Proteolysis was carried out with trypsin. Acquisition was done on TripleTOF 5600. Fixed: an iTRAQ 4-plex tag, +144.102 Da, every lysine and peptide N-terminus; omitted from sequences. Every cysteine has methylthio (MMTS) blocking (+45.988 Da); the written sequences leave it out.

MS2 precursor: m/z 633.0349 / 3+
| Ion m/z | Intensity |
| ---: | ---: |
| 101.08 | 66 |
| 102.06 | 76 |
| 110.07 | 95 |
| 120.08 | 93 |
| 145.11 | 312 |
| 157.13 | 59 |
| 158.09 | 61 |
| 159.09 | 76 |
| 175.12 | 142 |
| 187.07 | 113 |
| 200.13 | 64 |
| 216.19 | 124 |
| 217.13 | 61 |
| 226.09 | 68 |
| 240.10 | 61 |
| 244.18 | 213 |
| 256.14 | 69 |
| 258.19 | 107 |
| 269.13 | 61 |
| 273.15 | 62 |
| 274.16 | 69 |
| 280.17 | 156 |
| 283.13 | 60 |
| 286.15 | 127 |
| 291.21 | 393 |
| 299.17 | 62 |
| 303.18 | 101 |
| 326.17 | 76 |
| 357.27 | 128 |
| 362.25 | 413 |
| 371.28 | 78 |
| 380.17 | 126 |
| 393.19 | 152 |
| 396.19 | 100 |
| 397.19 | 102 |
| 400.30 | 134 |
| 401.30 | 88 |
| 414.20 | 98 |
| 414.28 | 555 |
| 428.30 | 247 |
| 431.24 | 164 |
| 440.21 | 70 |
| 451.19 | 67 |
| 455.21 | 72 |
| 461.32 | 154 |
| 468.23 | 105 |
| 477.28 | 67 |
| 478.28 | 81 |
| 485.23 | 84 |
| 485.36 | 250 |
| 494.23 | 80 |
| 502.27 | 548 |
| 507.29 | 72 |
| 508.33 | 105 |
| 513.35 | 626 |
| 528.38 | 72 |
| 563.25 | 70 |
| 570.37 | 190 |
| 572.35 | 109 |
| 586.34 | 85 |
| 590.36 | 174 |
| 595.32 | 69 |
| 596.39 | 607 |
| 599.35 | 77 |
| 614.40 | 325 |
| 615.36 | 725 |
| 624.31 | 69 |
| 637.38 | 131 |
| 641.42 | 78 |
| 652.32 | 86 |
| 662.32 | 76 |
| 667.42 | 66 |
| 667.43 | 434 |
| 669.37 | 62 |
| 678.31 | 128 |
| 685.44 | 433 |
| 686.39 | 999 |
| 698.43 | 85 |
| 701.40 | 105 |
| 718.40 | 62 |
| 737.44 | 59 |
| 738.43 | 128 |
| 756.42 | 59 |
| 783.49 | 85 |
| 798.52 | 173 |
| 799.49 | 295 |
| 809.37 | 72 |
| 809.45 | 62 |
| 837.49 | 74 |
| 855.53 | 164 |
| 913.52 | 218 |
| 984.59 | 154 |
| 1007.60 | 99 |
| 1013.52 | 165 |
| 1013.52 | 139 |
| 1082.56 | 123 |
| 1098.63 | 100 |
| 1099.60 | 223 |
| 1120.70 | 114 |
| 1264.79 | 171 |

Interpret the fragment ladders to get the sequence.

Charge 3+ and m/z 633.0349 put the neutral mass of the precursor at 1896.083 Da.

We read the y series from the C-terminus, starting from water plus a proton (19.018):
y1 175.12: +156.10 = R
y2 303.18: +128.06 = Q
y3 431.24: +128.06 = Q
y4 502.27: +71.03 = A
y5 615.36: +113.09 = L/I
y6 686.39: +71.03 = A
y7 799.49: +113.10 = L/I
y8 913.52: +114.03 = N
y 1099.60: +186.08 = a gap (could be W, or A + D, or E + G, in either order)
Subtracting the last y ion from MH+: 797.49 = a stretch that the mass alone does not identify

b series, N-terminal residue first, counted from a proton (1.007):
b1 244.18: +243.17 = V with the terminal +144.10
b2 357.27: +113.09 = L/I
b3 414.28: +57.01 = G
b4 513.35: +99.07 = V
b5 614.40: +101.05 = T
b6 685.44: +71.04 = A
b7 798.52: +113.08 = L/I
b8 855.53: +57.01 = G
b9 984.59: +129.06 = E
b10 1098.63: +114.04 = N

The peptide matched here is VLGVTALGENLAIAQQR; its mass is calculated as 1896.091 Da. The masses do not tell L from I, so that choice is not read from the ladders.

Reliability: confident
Peak annotations: 175.12 y(1) | 303.18 y(2) | 431.24 y(3) | 502.27 y(4) | 615.36 y(5) | 686.39 y(6) | 799.49 y(7) | 913.52 y(8) | 1099.60 y(10) | 244.18 b(1) | 357.27 b(2) | 414.28 b(3) | 513.35 b(4) | 614.40 b(5) | 685.44 b(6) | 798.52 b(7) | 855.53 b(8) | 984.59 b(9) | 1098.63 b(10) | 158.09 y(1)-NH3 | 286.15 y(2)-NH3 | 414.20 y(3)-NH3 | 669.37 y(6)-NH3 | 1082.56 y(10)-NH3 | 596.39 b(5)-H2O | 667.43 b(6)-H2O | 216.19 a(1) | 485.36 a(4) | 187.07 internal-GE | 299.17 internal-NLA | 102.06 imm. E | 145.11 intact tag
Probable co-eluting peptide: LGLVFLDAK [z=2] - 291.21 y(1) | 362.25 y(2) | 428.30 b(3) | 477.28 y(3) | 590.36 y(4) | 737.44 y(5)